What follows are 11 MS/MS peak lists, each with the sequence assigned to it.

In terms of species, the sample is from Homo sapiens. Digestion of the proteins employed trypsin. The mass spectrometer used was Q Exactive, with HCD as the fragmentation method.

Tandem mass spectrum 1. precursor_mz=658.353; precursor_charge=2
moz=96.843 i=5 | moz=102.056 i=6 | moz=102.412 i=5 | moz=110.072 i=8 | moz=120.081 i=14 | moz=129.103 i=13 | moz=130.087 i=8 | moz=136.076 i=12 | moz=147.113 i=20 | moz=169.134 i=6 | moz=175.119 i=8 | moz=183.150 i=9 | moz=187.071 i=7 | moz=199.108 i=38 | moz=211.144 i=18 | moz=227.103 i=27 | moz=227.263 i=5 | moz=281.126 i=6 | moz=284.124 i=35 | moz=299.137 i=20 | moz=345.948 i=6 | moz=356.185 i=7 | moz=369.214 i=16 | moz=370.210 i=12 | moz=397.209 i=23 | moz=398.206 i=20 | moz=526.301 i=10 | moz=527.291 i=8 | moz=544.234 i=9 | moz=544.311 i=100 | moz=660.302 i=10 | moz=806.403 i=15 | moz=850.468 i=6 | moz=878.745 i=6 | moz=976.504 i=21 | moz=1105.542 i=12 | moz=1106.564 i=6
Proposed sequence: IPEGLFDPSNVK
How sure: very high
Not ruled out: n/a
Cleavages seen: 6 of 11
Identified fragments:
ion	m/z
immonium E	102.056
immonium F	120.081
y1-H2O	129.103
y1-NH3	130.087
y1	147.113
a2	183.150
int EG	187.071
int PE-CO	199.108
b2	211.144
int PE	227.103
int PSN-H2O	281.126
int PEG	284.124
int PSN	299.137
a4	369.214
b4	397.209
int PSNV	398.206
y5-H2O	526.301
y5-NH3	527.291
y5	544.311
y7	806.403
y9	976.504
y10	1105.542

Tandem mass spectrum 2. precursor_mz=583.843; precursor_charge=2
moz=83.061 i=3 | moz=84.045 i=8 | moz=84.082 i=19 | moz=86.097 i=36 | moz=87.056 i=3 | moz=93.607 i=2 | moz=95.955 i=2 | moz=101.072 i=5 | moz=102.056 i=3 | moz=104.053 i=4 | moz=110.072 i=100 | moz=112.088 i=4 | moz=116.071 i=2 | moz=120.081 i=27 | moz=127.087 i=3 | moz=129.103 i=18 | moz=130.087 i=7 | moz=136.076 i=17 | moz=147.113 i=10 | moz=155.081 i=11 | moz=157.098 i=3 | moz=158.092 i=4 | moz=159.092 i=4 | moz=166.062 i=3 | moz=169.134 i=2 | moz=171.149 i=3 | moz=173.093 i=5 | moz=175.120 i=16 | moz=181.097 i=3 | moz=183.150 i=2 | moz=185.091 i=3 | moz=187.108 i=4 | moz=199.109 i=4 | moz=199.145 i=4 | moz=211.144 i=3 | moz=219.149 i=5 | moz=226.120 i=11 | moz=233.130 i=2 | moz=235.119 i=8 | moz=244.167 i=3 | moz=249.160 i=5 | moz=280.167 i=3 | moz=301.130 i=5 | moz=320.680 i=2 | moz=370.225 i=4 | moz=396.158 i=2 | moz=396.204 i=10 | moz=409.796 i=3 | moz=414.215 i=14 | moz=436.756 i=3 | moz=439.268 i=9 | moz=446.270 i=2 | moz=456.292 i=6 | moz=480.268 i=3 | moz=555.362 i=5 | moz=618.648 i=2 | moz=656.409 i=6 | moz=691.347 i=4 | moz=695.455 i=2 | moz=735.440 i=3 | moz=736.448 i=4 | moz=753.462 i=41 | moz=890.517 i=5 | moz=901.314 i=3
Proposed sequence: LYHPTVPLAR
How sure: very high
Not ruled out: n/a
Cleavages seen: 6 of 9
Identified fragments:
ion	m/z
immonium L/I	86.097
immonium H	110.072
immonium R-NH3	112.088
immonium Y	136.076
y1-NH3	158.092
y1	175.120
int PT-H2O	181.097
int PL-CO	183.150
int PT	199.109
int PL	211.144
int HP	235.119
a2	249.160
int YH	301.130
b3-H2O	396.204
b3	414.215
y8-H2O 2+	436.756
y4-NH3	439.268
y4	456.292
y5	555.362
y6	656.409
y7	753.462
y8	890.517

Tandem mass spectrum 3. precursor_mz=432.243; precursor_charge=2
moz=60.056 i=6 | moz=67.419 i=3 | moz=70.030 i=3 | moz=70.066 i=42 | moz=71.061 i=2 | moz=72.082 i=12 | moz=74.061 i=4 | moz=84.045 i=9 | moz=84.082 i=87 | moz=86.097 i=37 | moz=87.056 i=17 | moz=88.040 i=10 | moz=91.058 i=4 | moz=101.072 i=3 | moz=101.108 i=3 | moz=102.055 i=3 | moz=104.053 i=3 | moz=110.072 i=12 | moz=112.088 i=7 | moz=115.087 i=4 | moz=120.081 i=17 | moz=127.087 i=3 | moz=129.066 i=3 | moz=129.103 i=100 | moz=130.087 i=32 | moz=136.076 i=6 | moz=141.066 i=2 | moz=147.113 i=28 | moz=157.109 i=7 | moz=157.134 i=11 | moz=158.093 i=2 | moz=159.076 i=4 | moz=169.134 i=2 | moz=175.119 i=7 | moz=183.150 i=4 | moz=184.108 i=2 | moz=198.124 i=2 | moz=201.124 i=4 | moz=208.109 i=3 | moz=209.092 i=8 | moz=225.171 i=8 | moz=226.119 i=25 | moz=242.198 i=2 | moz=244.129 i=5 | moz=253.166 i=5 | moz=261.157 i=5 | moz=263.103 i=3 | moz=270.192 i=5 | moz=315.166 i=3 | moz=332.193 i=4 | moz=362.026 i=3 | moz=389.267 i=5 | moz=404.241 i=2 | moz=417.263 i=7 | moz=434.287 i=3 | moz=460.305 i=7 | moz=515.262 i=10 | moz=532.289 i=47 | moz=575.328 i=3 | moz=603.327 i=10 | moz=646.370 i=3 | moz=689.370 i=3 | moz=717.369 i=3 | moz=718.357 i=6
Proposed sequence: RLFDANK
How sure: very high
Not ruled out: n/a
Cleavages seen: 5 of 6
Identified fragments:
ion	m/z
immonium K-NH3	84.082
immonium L/I	86.097
immonium N	87.056
immonium D	88.040
immonium K	101.108
immonium R-NH3	112.088
immonium F	120.081
y1-H2O	129.103
y1-NH3	130.087
y1	147.113
a2	242.198
y2-NH3	244.129
b2-NH3	253.166
y2	261.157
b2	270.192
y3-NH3	315.166
y3	332.193
a3	389.267
b3	417.263
b4-NH3	515.262
b4	532.289
a5	575.328
b5	603.327
y6-H2O	689.370
b6	717.369

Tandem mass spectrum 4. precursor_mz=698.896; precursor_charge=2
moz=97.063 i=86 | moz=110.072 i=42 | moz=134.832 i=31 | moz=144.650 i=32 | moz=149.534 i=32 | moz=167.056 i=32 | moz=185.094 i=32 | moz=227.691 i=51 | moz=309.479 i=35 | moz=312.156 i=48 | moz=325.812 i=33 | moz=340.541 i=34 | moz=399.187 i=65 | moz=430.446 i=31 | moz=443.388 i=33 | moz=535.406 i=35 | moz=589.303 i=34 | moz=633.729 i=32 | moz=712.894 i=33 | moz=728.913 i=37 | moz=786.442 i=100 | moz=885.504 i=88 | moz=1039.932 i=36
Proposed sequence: SPVDIVTGGISPVR
How sure: high
Not ruled out: n/a
Cleavages seen: 4 of 13
Identified fragments:
ion	m/z
b2	185.094
int PVD	312.156
b4	399.187
y8	786.442
y9	885.504

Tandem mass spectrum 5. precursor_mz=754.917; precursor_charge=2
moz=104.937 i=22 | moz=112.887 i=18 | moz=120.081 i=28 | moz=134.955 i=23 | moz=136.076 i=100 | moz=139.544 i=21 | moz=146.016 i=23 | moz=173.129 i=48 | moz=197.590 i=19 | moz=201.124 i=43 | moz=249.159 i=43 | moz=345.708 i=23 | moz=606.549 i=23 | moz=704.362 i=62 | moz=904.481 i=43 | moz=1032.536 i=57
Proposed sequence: SIYIQSIGSLGNTR
How sure: high
Not ruled out: n/a
Cleavages seen: 4 of 13
Identified fragments:
ion	m/z
immonium Y	136.076
a2	173.129
b2	201.124
y7	704.362
y9	904.481
y10	1032.536

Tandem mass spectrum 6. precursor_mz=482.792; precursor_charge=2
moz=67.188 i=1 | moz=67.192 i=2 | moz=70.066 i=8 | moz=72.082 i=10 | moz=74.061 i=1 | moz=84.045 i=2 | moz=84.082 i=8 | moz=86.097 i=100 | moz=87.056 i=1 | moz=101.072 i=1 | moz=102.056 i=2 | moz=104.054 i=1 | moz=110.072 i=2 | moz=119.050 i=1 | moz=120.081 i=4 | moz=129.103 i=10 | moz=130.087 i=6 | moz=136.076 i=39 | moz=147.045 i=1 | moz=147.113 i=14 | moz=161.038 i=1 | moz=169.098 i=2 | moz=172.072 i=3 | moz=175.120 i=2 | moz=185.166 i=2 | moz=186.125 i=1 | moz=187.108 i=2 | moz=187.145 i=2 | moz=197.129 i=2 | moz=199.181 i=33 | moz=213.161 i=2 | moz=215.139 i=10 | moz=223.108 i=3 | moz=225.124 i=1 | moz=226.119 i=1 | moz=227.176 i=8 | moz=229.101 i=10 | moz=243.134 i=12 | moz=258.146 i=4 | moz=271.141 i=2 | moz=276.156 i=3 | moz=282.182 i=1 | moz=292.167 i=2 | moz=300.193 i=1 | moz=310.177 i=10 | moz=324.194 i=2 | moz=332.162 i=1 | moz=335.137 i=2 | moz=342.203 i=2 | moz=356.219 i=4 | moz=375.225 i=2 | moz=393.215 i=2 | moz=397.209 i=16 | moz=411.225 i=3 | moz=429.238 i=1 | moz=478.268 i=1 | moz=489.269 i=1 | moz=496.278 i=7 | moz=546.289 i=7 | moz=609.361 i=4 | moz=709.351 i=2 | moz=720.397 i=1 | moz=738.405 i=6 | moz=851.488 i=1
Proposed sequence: LLEIVSYK
How sure: very high
Not ruled out: n/a
Cleavages seen: 7 of 7
Identified fragments:
ion	m/z
immonium V	72.082
immonium E-H2O	84.045
immonium K-NH3	84.082
immonium L/I	86.097
immonium E	102.056
y1-H2O	129.103
y1-NH3	130.087
immonium Y	136.076
y1	147.113
int VS-H2O	169.098
int IV-CO	185.166
int VS	187.108
a2	199.181
int IV	213.161
int LE-CO	215.139
int LE-H2O	225.124
b2	227.176
int LE	243.134
int IVS-H2O	282.182
y2-H2O	292.167
int IVS	300.193
y2	310.177
int EIV-H2O	324.194
int EIV	342.203
b3	356.219
y3	397.209
int EIVS	429.238
y4-H2O	478.268
y4	496.278
y5	609.361
y6-H2O	720.397
y6	738.405
y7	851.488

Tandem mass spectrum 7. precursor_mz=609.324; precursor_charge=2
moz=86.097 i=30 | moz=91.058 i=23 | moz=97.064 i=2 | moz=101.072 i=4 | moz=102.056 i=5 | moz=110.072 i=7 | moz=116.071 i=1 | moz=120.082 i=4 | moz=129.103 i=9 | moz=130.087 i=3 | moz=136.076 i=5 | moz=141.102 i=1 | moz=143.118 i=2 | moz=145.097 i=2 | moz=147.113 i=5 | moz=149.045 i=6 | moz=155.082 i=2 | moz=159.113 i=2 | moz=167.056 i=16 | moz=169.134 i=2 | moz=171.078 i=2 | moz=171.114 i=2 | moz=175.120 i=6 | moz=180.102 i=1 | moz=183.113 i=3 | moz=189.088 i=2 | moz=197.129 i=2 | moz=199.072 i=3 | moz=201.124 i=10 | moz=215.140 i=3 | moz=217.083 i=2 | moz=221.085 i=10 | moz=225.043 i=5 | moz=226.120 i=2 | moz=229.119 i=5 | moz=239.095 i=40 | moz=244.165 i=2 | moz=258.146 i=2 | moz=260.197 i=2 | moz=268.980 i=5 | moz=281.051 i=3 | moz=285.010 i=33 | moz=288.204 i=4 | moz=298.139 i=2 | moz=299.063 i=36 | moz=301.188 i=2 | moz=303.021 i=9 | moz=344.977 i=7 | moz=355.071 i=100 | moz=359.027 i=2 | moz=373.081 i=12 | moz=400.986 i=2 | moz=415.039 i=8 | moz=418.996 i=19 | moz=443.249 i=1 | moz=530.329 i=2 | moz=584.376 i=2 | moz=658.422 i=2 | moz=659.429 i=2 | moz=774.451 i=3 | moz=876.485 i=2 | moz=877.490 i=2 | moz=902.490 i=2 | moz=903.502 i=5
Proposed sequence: ESVEDKLELR
How sure: high
Not ruled out: n/a
Cleavages seen: 6 of 9
Identified fragments:
ion	m/z
immonium L/I	86.097
a1	102.056
y1	175.120
a2	189.088
b2-H2O	199.072
b2	217.083
y2	288.204
b3-H2O	298.139
y4	530.329
y5	658.422
y7	902.490

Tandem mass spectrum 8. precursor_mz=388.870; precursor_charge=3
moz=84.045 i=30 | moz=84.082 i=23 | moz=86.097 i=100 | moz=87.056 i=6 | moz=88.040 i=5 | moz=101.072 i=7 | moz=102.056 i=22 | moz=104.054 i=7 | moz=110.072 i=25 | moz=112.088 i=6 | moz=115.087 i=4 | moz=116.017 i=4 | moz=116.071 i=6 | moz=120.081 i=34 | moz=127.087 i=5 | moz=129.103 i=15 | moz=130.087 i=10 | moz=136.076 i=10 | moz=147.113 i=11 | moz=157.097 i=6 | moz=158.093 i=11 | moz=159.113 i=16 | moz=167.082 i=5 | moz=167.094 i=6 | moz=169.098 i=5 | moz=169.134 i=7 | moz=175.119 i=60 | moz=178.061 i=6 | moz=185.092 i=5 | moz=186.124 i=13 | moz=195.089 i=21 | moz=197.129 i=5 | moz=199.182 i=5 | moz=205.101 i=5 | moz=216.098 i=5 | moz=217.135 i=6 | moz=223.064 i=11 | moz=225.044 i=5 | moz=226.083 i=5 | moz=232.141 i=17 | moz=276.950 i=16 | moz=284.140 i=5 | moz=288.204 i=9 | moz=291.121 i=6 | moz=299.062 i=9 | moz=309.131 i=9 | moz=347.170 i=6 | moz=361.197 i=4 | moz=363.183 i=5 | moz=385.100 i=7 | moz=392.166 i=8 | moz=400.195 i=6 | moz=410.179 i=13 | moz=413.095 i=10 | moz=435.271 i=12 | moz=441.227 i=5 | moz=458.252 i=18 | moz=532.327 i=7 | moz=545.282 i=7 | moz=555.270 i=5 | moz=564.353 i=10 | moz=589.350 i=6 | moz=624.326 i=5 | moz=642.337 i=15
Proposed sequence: GHNTLPSPWR
How sure: very high
Not ruled out: n/a
Cleavages seen: 8 of 9
Identified fragments:
ion	m/z
immonium L/I	86.097
immonium N	87.056
immonium H	110.072
immonium R-NH3	112.088
int PS-CO	157.097
y1-NH3	158.093
int PS-H2O	167.082
a2	167.094
y1	175.119
int PS	185.092
b2	195.089
int NT	216.098
int PW	284.140
b3-H2O	291.121
b3	309.131
y2	361.197
b4-H2O	392.166
b4	410.179
y3-NH3	441.227
y3	458.252
y4	545.282
y5-H2O	624.326
y5	642.337

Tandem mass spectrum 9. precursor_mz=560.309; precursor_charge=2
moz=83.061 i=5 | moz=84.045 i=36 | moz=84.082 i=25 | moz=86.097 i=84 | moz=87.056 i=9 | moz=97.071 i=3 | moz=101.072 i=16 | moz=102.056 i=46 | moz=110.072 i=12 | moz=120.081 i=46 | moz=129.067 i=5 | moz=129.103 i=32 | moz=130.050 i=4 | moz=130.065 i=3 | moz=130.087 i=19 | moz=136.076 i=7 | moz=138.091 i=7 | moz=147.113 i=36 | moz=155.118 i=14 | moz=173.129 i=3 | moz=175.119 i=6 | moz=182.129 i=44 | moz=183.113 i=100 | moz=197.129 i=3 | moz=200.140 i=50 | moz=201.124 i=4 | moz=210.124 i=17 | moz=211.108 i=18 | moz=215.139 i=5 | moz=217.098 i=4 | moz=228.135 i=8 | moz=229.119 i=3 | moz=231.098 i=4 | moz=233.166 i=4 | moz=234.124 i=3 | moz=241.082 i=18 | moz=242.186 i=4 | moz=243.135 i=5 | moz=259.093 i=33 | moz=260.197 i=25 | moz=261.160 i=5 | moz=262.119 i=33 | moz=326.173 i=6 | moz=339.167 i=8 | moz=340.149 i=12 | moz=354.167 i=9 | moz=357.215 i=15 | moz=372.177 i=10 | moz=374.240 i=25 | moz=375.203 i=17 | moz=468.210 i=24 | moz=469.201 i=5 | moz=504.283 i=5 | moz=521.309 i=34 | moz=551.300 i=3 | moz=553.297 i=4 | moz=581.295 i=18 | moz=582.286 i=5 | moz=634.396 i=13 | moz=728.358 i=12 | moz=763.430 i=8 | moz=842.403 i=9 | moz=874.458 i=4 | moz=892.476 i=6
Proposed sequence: QVEEIFNLK
How sure: very high
Not ruled out: n/a
Cleavages seen: 7 of 8
Identified fragments:
ion	m/z
immonium E-H2O	84.045
immonium K-NH3	84.082
immonium L/I	86.097
immonium N	87.056
a1	101.072
immonium E	102.056
immonium F	120.081
y1-H2O	129.103
y1-NH3	130.087
y1	147.113
a2	200.140
int VE-CO	201.124
b2-H2O	210.124
b2-NH3	211.108
int EI-CO	215.139
b2	228.135
int VE	229.119
int EE-CO	231.098
int FN-CO	234.124
int EE-H2O	241.082
y2-H2O	242.186
int EI	243.135
int EE	259.093
y2	260.197
y4 2+	261.160
int FN	262.119
b3-H2O	339.167
b3-NH3	340.149
int EEI-H2O	354.167
y3-NH3	357.215
int EEI	372.177
y3	374.240
int IFN	375.203
b4-H2O	468.210
y4-NH3	504.283
y4	521.309
parent-H2O 2+	551.300
b5-H2O	581.295
y5	634.396
b6-H2O	728.358
y6	763.430
b7-H2O	842.403
y7-H2O	874.458
y7	892.476

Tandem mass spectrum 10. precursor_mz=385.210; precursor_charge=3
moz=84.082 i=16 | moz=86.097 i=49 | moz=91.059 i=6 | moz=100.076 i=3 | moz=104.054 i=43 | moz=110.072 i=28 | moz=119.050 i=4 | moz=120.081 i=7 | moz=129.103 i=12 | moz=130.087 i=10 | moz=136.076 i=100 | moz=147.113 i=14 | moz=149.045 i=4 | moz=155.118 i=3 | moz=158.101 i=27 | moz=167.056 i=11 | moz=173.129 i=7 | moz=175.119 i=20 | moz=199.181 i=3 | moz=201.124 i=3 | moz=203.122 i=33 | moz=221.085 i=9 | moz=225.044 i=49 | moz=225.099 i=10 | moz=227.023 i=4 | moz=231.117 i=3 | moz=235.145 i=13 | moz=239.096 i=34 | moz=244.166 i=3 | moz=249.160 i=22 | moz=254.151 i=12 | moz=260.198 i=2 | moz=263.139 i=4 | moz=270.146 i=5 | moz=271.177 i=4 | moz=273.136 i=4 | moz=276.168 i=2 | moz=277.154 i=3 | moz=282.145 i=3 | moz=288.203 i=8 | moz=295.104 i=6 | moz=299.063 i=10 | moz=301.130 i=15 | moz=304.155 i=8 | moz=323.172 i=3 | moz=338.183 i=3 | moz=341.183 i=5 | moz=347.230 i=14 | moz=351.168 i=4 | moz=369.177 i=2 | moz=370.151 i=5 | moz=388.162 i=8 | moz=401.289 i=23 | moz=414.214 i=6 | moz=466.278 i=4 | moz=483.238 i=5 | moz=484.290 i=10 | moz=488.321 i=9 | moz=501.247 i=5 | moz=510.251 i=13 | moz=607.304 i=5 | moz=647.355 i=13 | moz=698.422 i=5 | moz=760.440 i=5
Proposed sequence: MVYIYHSLK
How sure: very high
Not ruled out: n/a
Cleavages seen: 7 of 8
Identified fragments:
ion	m/z
immonium K-NH3	84.082
immonium L/I	86.097
immonium M	104.054
immonium H	110.072
y1-H2O	129.103
y1-NH3	130.087
immonium Y	136.076
y1	147.113
int SL-CO	173.129
int SL	201.124
a2	203.122
int HS	225.099
b2	231.117
int VY-CO	235.145
int YI-CO	249.160
y6 3+	254.151
y2	260.198
int VY	263.139
int YH-CO	273.136
int YI	277.154
int YH	301.130
int HSL	338.183
y3	347.230
int YHS-H2O	370.151
int YHS	388.162
int IYH	414.214
y4-H2O	466.278
y4	484.290
int IYHS	501.247
y5	647.355
y6	760.440

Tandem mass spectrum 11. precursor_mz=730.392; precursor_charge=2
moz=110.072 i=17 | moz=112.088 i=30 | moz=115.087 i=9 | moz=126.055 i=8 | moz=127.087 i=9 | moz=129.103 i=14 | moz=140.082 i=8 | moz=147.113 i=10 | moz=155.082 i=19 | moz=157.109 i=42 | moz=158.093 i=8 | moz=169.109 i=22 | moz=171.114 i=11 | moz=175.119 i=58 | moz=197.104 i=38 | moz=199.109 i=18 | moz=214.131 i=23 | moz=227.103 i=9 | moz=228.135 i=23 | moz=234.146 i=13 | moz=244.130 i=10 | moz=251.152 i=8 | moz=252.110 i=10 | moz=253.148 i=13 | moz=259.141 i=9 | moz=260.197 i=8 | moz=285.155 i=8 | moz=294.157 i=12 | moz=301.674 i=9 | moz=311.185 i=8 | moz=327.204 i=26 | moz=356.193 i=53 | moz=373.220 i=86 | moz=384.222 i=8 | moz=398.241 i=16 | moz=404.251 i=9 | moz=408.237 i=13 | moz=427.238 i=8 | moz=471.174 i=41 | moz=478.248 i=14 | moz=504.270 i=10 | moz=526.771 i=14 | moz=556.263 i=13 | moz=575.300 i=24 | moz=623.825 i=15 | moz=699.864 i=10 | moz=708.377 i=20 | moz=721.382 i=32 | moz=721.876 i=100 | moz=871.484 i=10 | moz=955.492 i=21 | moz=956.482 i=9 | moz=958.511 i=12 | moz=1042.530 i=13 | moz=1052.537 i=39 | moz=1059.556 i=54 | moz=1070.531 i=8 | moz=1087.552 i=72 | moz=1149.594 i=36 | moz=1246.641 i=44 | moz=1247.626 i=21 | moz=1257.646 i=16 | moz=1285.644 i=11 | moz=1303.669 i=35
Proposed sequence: RGPPPPPTASEPTR
How sure: very high
Not ruled out: n/a
Cleavages seen: 9 of 13
Identified fragments:
ion	m/z
immonium R-NH3	112.088
int GP-CO	127.087
int GP	155.082
y1-H2O	157.109
y1-NH3	158.093
int PT-CO	171.114
y1	175.119
b2-NH3	197.104
int PT	199.109
b2	214.131
int EP	227.103
y2-NH3	259.141
b3-NH3	294.157
b3	311.185
y3-NH3	356.193
y3	373.220
b4	408.237
b9-H2O 2+	427.238
y9 2+	478.248
y10 2+	526.771
y11 2+	575.300
y12 2+	623.825
parent-H2O 2+	721.382
parent-NH3 2+	721.876
b9	871.484
y9	955.492
b10	958.511
y10	1052.537
a11	1059.556
b11-NH3	1070.531
b11	1087.552
y11	1149.594
y12	1246.641
b13	1285.644
y13	1303.669